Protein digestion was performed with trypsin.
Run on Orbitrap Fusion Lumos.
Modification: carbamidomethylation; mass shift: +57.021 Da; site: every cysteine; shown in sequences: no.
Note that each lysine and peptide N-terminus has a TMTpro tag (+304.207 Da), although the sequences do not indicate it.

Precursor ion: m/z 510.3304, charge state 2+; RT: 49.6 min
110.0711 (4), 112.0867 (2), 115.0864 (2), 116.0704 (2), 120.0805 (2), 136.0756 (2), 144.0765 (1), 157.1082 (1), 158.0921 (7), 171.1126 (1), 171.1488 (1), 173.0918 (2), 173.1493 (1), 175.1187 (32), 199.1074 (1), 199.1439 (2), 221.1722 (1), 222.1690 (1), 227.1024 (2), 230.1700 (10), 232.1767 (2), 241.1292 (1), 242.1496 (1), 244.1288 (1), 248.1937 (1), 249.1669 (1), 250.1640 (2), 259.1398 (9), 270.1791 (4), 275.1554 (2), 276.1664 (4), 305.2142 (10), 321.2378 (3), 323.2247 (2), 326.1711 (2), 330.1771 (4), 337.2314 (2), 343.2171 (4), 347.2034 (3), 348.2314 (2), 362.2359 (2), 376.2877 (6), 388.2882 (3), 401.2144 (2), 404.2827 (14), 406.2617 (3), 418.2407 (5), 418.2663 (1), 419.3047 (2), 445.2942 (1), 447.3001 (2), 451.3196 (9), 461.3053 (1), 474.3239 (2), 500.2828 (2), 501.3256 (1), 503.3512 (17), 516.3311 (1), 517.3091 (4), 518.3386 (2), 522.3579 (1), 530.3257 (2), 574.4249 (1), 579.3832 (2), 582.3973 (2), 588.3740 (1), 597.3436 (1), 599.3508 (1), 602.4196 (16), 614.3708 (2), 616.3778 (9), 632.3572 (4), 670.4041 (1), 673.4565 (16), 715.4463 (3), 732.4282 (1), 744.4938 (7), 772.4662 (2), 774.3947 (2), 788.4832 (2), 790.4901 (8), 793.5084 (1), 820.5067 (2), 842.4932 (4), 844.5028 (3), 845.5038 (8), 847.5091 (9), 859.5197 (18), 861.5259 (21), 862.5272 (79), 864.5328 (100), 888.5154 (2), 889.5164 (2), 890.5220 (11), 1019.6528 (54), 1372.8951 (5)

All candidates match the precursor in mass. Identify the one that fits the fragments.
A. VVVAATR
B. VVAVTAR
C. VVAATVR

A: VVVAATR.

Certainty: near certain
Marked peaks:
imm R-NH3	112.0867
y_1-H2O	157.1082
y_1-NH3	158.0921
y_1	175.1187
int VAA	242.1496
int AAT	244.1288
y_2-NH3	259.1398
int VVA	270.1791
y_2	276.1664
cleaved tag	305.2142
y_3-NH3	330.1771
y_3	347.2034
a_1	376.2877
y_4-NH3	401.2144
b_1	404.2827
y_4	418.2407
y_5-NH3	500.2828
p-H2O(2+)	501.3256
b_2	503.3512
y_5	517.3091
a_3	574.4249
y_6-NH3	599.3508
b_3	602.4196
y_6	616.3778
b_4	673.4565
b_5	744.4938
p	1019.6528